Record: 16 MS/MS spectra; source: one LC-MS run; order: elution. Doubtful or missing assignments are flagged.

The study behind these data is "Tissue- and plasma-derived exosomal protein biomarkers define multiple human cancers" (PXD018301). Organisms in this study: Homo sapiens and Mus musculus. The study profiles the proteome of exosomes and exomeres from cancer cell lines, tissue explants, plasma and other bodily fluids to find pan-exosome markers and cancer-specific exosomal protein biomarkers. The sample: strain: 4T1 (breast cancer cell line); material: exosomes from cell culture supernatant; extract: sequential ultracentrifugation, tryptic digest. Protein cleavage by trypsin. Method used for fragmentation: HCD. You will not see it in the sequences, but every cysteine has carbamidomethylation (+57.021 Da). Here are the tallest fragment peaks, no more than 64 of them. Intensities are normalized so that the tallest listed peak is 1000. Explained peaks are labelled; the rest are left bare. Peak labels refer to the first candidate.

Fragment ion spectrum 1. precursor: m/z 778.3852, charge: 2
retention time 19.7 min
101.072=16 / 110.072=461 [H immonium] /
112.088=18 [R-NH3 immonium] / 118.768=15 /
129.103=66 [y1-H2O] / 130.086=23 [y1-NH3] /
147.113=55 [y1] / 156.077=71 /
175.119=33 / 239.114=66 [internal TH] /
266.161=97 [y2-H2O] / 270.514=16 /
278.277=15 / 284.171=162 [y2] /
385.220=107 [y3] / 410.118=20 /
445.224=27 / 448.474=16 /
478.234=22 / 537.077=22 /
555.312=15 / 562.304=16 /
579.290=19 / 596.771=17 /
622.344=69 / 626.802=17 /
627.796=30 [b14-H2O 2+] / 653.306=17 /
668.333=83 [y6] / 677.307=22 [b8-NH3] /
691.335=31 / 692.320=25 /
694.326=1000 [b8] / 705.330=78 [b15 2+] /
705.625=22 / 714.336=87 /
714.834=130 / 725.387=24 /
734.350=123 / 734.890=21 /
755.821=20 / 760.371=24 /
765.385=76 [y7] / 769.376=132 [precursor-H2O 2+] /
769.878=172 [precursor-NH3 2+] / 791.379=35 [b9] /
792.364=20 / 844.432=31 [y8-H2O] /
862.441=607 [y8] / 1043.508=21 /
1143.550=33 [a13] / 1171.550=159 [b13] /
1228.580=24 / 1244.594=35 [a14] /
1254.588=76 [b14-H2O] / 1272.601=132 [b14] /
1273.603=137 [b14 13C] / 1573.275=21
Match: GGGPGPRDPPPGETHK - 0.90

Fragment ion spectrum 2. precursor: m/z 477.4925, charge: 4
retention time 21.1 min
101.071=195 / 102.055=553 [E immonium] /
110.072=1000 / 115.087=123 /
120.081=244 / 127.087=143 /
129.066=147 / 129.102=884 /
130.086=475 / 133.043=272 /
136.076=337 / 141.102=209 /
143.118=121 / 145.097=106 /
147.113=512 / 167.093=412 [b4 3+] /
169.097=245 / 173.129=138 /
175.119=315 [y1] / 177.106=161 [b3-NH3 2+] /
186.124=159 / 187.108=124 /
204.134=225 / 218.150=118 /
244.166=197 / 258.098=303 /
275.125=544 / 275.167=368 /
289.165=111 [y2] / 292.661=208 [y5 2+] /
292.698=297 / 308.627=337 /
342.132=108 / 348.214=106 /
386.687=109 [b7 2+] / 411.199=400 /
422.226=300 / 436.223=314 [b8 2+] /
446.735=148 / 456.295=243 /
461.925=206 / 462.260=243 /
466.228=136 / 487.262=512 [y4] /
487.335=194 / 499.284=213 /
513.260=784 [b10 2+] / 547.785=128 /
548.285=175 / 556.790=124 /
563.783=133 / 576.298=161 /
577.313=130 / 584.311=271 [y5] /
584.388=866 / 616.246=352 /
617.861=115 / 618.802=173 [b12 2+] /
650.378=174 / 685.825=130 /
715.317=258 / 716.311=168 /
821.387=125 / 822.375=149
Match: GRREESGVPGPNSPPTNR - 0.99
Likely co-fragmented peptide: HHPEDVEPALRK [z=3] - y1 at 147.11, b2 at 275.13, y4 at 487.34, y5 at 584.39, b5 at 616.25, b6 at 715.32

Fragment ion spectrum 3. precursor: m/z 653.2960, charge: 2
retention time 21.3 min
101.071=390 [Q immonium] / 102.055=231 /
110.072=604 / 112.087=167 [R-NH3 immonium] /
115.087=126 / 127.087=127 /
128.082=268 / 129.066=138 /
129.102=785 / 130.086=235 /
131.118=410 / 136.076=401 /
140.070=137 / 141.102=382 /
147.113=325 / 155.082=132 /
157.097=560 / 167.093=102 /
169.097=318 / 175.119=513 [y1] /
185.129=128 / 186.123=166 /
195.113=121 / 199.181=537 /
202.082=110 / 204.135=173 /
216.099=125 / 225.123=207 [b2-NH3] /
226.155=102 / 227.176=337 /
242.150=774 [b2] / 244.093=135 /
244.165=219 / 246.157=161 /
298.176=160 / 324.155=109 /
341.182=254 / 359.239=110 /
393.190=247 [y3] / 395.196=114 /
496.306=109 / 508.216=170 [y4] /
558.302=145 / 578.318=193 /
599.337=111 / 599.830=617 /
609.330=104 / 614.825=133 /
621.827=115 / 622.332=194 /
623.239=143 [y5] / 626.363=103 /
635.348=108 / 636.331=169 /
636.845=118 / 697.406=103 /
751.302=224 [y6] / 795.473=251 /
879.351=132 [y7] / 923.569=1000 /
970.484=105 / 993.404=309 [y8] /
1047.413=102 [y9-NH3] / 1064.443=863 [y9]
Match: IQANQQDDSMR - 0.99

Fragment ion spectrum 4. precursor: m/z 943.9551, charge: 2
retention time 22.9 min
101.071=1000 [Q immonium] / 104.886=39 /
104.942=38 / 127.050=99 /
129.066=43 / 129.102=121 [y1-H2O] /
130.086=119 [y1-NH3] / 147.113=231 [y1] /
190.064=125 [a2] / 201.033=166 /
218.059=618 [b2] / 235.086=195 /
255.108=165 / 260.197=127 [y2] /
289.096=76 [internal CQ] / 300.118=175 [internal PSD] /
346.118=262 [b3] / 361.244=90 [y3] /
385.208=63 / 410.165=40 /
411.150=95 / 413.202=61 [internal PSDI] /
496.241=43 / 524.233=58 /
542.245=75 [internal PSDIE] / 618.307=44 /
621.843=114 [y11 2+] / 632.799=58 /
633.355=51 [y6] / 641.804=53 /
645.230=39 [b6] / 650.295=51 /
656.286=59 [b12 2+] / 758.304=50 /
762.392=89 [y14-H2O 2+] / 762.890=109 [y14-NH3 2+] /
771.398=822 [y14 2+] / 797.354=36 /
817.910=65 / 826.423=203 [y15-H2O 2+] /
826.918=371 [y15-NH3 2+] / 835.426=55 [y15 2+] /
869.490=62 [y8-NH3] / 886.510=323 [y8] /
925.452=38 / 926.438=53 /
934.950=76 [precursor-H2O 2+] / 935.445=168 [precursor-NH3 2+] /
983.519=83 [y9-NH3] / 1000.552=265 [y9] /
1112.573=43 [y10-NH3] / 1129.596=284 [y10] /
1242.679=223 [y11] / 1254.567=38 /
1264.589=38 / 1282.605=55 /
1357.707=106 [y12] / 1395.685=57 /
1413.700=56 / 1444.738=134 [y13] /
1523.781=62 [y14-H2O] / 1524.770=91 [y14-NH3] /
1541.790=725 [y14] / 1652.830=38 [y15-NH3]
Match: GCQPSDIENPRGSQTIK - 0.99

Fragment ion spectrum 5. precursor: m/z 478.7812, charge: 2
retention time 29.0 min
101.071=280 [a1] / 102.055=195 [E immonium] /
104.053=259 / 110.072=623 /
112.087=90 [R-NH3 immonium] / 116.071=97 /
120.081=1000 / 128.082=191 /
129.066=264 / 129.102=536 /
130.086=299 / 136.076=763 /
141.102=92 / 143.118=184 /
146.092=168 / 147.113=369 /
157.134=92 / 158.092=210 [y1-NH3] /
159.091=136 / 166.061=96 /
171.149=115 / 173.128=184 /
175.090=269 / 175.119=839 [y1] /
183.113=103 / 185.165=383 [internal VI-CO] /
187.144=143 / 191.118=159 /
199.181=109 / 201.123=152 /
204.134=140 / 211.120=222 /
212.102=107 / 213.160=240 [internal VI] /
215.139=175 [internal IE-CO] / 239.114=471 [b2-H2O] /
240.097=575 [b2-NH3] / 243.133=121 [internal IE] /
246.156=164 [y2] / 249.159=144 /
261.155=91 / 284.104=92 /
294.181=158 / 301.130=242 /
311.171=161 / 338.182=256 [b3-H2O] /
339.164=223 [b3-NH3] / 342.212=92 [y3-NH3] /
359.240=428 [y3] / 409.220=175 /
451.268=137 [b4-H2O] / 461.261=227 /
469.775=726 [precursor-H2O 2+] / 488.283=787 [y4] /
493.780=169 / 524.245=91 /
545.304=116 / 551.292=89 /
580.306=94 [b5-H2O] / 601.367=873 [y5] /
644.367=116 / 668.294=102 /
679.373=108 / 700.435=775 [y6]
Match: QQVIELAR - 0.99

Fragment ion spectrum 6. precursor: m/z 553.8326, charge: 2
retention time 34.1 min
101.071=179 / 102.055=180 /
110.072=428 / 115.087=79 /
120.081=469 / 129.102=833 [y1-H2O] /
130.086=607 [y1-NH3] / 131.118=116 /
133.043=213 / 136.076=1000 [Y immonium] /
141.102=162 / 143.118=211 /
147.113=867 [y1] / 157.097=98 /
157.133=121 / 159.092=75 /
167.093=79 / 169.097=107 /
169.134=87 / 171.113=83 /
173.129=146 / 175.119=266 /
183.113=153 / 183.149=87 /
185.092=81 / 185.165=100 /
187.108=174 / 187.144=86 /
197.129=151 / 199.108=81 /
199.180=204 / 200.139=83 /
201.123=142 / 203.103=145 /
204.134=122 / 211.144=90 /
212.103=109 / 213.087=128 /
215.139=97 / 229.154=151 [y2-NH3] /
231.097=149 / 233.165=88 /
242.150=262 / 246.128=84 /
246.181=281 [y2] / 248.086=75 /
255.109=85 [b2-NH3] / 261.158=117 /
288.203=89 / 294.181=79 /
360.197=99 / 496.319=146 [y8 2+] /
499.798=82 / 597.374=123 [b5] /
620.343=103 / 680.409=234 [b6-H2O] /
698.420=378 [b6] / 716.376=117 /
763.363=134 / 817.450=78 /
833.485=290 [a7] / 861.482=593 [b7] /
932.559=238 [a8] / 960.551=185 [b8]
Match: DRLVLTYVK - 0.99

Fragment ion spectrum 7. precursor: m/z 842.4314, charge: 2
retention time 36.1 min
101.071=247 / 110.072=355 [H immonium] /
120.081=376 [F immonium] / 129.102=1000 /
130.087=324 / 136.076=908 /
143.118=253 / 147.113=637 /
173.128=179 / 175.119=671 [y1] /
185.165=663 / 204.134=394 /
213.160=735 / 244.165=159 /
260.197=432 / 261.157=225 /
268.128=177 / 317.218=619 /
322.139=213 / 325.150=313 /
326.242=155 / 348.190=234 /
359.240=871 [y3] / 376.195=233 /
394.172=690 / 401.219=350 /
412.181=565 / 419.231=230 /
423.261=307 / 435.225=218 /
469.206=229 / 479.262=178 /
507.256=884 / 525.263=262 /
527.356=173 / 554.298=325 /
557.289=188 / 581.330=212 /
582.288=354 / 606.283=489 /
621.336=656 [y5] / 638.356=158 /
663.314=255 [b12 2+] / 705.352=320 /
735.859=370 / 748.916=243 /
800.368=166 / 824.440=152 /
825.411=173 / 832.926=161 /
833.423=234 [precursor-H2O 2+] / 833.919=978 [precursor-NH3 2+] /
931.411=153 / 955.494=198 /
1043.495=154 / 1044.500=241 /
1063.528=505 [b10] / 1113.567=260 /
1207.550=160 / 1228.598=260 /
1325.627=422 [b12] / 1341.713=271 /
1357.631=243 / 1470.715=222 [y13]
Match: RGEAHLAVNDFDLAR - 0.90

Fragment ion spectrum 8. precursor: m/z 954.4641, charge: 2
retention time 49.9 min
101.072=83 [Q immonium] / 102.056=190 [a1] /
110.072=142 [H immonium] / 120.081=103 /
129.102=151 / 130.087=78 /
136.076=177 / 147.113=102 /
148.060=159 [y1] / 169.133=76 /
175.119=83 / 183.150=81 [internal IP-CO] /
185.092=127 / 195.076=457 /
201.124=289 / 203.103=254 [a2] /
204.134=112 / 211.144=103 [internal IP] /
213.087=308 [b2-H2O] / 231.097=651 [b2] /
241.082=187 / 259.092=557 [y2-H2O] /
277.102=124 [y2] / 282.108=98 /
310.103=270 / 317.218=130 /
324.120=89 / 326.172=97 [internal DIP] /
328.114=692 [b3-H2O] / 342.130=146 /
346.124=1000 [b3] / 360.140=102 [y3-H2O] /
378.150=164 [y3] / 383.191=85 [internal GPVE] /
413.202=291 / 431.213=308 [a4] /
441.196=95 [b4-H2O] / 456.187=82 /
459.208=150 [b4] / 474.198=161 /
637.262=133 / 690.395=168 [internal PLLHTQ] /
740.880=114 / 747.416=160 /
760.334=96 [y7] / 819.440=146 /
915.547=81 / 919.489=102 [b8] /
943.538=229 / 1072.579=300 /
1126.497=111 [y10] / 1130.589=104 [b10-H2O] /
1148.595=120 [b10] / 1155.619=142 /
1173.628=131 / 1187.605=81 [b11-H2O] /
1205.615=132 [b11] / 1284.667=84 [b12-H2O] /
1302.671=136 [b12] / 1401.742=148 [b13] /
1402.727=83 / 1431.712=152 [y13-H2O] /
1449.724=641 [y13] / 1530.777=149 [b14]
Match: ETDIPLLHTQGPVETEE - 0.99

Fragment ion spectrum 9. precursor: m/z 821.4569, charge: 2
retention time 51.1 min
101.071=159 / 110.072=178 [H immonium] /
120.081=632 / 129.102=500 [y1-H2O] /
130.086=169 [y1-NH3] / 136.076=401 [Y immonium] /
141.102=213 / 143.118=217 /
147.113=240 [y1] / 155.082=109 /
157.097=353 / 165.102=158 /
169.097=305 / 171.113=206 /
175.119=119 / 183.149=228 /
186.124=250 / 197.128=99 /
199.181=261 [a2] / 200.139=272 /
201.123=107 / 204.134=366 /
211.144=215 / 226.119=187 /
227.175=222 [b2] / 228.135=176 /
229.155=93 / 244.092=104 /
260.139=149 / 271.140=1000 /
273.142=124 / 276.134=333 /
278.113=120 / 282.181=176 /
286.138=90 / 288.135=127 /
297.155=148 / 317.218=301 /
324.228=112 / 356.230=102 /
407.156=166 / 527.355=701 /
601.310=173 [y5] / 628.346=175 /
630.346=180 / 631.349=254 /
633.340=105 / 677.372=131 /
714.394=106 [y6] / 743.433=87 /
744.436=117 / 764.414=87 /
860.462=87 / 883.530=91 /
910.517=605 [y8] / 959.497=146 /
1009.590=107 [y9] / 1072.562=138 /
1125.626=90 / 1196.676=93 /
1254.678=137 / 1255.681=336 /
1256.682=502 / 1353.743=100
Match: LLYNEVPVLGPYHK - 0.90

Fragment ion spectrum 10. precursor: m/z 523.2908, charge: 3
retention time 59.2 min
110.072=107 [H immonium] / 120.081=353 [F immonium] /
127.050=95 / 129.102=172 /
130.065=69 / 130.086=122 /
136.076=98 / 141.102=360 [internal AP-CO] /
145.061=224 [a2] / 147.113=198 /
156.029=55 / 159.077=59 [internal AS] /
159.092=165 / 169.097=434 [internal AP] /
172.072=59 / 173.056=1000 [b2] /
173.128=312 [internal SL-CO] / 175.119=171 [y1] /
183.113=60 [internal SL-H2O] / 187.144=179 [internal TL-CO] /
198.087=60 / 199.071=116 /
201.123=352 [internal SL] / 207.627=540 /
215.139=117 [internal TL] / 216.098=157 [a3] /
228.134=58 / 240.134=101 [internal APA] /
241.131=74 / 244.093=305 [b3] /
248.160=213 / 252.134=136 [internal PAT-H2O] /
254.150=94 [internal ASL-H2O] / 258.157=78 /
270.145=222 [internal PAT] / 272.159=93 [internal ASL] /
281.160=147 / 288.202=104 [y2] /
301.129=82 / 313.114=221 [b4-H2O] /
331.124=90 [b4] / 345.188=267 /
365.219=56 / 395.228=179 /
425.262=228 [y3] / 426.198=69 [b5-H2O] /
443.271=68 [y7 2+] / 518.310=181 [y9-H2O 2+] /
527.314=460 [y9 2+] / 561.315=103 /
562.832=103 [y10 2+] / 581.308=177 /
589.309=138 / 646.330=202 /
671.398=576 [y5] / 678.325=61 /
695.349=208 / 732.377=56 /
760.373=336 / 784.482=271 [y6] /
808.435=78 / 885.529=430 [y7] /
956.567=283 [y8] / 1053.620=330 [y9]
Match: DGASLAPATLFVHIR - 0.99
Likely co-fragmented peptide: TRSPFGNLNWFTK [z=3] - y1 at 147.11, y2 at 248.16, b2 at 258.16, b3 at 345.19, y3 at 395.23, y4 at 581.31, b5 at 589.31, b6 at 646.33, y5 at 695.35, b7 at 760.37, y6 at 808.44

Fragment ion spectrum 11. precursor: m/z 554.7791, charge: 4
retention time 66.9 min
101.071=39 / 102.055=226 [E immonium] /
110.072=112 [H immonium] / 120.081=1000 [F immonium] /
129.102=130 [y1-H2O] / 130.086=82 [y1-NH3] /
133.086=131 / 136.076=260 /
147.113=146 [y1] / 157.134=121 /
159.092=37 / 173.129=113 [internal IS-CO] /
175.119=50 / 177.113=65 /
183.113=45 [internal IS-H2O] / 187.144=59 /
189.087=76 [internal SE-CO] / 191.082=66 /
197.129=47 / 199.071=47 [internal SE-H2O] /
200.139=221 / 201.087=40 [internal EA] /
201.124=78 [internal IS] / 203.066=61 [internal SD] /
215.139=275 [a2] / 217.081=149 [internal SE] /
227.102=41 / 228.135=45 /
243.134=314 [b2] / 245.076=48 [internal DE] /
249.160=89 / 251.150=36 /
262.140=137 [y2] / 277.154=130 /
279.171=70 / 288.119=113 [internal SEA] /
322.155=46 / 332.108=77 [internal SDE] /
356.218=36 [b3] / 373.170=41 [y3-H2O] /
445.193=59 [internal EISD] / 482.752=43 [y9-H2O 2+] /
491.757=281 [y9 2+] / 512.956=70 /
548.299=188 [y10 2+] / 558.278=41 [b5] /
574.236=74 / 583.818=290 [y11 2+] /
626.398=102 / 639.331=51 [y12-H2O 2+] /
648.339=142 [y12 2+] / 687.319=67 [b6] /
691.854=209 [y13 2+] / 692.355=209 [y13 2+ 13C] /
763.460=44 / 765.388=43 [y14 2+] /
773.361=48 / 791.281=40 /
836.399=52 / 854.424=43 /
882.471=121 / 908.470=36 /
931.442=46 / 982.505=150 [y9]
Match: LEISDEFSEAIGALRGHEDK - 0.99

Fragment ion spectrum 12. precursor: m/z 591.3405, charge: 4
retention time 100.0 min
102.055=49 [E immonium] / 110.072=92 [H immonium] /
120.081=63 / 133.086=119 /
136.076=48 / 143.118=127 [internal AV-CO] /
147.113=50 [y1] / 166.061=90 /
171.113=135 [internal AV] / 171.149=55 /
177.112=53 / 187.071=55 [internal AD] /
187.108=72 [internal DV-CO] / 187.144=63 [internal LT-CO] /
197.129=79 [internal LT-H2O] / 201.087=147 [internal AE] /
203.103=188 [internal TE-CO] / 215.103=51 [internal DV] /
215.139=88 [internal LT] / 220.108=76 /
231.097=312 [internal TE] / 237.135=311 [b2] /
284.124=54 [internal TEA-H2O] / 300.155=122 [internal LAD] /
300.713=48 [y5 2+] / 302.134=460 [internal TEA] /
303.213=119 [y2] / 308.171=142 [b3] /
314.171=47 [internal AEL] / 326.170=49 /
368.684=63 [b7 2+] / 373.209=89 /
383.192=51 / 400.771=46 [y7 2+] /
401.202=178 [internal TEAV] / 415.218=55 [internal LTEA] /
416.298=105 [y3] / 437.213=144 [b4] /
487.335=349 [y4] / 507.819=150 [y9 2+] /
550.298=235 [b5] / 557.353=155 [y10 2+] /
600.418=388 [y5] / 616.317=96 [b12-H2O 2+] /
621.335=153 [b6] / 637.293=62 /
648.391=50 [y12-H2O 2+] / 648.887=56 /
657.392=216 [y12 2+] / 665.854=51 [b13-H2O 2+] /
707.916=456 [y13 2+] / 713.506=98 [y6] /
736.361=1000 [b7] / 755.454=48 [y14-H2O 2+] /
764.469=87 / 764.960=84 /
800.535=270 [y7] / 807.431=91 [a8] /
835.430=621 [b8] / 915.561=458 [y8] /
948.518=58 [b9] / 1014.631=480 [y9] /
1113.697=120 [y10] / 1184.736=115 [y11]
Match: VHAELADVLTEAVVDSILAIRK - 0.99

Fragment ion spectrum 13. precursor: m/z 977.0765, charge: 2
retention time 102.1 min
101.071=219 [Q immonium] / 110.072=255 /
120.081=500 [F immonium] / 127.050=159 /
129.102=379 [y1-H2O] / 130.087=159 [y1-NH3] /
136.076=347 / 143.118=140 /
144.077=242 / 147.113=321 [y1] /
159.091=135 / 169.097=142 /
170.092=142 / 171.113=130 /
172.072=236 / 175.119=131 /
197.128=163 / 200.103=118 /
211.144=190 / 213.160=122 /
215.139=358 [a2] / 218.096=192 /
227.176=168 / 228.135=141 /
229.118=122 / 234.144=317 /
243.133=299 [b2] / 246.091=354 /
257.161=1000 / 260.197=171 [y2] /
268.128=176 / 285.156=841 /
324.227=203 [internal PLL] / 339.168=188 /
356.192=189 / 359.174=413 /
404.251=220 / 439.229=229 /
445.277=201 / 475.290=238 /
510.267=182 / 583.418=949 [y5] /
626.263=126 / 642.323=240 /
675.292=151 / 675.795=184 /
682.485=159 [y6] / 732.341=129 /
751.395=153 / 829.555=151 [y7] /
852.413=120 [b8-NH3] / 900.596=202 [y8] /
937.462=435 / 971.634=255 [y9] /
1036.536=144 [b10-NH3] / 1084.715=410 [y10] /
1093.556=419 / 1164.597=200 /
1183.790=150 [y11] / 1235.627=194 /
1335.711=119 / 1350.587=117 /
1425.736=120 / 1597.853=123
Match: ELLDGNQVLAAFVPLLLK - 0.99

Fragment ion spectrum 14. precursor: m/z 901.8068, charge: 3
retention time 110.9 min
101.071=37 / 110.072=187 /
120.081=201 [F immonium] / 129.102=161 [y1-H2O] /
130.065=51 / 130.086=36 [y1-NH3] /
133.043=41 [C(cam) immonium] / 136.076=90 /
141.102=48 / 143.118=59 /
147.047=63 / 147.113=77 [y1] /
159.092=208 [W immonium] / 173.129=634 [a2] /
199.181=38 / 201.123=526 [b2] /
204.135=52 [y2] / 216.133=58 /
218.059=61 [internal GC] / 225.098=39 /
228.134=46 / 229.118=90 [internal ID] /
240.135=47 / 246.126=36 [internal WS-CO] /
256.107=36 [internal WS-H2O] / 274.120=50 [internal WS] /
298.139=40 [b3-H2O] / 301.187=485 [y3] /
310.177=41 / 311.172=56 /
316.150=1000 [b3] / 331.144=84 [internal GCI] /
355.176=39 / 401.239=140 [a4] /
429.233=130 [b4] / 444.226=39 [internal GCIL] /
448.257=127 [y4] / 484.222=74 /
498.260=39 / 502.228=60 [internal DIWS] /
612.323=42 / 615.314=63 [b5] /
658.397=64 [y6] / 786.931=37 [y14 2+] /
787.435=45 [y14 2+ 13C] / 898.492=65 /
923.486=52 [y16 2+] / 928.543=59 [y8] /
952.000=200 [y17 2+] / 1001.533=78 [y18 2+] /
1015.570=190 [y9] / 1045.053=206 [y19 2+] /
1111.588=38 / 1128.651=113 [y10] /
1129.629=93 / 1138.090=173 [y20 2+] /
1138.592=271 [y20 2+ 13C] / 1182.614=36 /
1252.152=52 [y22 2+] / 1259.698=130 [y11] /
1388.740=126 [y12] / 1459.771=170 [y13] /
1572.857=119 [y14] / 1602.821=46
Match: SIDIWSVGCILAEMLSNRPIFPGK - 0.99

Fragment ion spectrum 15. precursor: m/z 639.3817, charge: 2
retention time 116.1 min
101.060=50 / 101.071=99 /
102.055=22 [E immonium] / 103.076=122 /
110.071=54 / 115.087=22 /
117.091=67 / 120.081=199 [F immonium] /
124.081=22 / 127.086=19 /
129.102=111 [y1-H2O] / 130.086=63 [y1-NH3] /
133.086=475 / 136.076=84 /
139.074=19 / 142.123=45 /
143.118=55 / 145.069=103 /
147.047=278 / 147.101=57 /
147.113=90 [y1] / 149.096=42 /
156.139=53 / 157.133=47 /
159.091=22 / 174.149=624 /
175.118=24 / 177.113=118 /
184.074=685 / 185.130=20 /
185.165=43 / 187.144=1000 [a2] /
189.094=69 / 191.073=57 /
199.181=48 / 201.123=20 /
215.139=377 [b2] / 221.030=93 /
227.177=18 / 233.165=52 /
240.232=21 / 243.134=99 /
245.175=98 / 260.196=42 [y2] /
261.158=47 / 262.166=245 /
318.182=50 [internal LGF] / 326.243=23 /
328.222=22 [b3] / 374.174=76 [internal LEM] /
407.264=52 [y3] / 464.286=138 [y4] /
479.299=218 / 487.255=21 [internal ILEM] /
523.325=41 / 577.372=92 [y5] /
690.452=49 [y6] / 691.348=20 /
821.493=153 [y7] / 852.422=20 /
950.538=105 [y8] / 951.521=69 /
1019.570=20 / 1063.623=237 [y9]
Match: TILEMLLGFLK - 0.50; TILEMILGFLK - 0.50

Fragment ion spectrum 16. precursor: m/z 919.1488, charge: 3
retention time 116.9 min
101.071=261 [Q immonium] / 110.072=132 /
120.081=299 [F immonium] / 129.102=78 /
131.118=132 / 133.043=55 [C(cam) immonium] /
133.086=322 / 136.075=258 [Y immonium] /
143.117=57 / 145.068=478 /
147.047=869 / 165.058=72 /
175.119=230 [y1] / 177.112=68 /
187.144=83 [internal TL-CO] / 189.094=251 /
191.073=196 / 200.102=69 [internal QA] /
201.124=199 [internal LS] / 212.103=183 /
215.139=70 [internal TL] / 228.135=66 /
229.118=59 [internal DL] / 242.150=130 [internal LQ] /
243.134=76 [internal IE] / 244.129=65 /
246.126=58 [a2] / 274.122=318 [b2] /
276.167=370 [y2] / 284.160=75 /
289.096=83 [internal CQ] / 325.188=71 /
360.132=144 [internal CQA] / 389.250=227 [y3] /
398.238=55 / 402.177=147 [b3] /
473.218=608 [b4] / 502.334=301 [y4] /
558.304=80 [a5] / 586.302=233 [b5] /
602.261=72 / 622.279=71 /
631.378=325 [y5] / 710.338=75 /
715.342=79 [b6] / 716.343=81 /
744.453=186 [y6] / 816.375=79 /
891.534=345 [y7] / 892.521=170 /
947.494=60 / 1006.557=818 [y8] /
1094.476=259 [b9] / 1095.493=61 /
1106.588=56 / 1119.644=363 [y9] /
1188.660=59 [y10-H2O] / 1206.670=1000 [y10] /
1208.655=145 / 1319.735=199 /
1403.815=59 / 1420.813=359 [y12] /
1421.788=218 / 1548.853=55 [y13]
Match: ICQAIETYDLQTLSLDFLELLTR - 0.99